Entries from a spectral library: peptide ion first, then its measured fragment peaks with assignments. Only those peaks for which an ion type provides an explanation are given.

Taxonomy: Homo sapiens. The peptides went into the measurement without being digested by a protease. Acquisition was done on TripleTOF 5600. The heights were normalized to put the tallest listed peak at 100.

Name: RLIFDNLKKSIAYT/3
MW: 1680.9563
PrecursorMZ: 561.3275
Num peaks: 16
120.08 31 Imm-F
136.07 69 Imm-Y
383.28 27 b3
645.36 78 b5
664.90 30 b11^2
691.42 30 b12-H2O^2
700.43 67 b12^2
742.40 28 b6-NH3
759.41 100 b6
781.96 44 b13^2
872.50 52 b7
983.58 23 b8-NH3
1000.60 47 b8
1215.74 42 b10
1381.85 53 b12-H2O
1399.83 37 b12
Confidence: 99%